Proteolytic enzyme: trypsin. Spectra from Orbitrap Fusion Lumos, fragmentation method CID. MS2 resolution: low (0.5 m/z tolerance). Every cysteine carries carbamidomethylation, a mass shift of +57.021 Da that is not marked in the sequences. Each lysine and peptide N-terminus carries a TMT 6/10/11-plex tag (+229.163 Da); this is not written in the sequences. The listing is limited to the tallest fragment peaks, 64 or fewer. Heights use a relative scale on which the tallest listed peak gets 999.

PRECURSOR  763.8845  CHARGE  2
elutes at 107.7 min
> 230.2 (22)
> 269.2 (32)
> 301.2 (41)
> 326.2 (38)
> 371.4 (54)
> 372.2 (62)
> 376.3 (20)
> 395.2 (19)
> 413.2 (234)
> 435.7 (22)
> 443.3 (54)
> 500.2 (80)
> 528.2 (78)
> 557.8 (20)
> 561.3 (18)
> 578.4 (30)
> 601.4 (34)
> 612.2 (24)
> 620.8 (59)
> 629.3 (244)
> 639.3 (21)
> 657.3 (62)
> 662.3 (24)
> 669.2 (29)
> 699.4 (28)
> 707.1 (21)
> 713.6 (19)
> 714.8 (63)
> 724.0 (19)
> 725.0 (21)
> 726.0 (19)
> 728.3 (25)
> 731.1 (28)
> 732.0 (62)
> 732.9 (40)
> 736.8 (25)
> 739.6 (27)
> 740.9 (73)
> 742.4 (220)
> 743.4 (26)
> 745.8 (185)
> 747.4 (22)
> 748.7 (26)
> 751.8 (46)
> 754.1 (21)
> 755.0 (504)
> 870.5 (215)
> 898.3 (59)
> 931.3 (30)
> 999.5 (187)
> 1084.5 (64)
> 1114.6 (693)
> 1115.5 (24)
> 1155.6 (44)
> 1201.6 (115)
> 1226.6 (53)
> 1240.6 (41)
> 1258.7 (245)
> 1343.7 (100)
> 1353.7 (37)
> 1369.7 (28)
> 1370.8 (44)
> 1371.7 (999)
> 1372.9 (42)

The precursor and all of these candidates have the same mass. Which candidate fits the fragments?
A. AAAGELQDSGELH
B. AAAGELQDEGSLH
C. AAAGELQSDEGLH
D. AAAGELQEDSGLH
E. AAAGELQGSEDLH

Best fit: D

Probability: 99%
Matched peaks:
269.2: y(2)
301.2: b(1)
326.2: y(3)
372.2: b(2)
395.2: y(4)-H2O
413.2: y(4)
443.3: b(3)
500.2: b(4)
528.2: y(5)
578.4: y(11)^2
601.4: a(5)
629.3: b(5)
639.3: y(6)-H2O
657.3: y(6)
742.4: b(6)
743.4: b(6) 13C
755.0: p-H2O^2
870.5: b(7)
898.3: y(8)
999.5: b(8)
1084.5: y(10)
1114.6: b(9)
1115.5: b(9) 13C
1155.6: y(11)
1201.6: b(10)
1226.6: y(12)
1240.6: b(11)-H2O
1258.7: b(11)
1343.7: a(12)
1353.7: b(12)-H2O
1371.7: b(12)
1372.9: b(12) 13C